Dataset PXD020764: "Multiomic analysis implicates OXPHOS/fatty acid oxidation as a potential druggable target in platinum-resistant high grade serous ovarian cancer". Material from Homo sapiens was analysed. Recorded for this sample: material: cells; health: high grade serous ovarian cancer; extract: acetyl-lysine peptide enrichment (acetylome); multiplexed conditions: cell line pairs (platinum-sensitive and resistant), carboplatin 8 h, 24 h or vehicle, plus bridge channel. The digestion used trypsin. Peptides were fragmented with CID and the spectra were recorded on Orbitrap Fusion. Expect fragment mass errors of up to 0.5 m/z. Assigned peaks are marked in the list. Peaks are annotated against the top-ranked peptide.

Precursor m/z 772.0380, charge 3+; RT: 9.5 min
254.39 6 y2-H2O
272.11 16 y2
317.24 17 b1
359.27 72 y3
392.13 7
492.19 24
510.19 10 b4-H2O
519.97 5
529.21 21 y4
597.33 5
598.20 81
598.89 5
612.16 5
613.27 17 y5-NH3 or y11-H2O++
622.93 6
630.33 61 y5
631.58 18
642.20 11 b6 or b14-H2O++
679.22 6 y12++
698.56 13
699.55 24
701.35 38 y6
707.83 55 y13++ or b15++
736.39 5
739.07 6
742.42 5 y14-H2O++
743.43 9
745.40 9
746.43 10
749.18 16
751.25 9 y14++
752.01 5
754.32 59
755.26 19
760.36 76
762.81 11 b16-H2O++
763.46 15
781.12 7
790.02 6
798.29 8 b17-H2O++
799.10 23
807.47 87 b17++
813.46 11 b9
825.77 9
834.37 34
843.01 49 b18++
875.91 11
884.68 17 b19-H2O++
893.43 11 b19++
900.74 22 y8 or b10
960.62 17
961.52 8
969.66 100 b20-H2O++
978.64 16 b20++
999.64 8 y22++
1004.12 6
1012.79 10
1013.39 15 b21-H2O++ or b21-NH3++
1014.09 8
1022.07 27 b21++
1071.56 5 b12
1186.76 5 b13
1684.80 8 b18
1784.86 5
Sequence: [TMT6plex]-SPGGGGGGGSGNDNNQAATK[Acetyl]SPR
How sure: 99%
Mods: a TMT 6/10/11-plex tag on the N-terminus and acetylation on K20 | Molecular formula: C88[13C]4H149N32[15N]O37 | Calculated mass: 2313.0897 Da | Precursor error: +1.1 ppm | Share of listed intensity explained: 57% | Bonds covered: 10 of 22 | From protein: CREB/ATF bZIP transcription factor (CREBZF, Q9NS37) | Residues: 189-211 | Species: Homo sapiens | Measured neutral mass: 2313.092 Da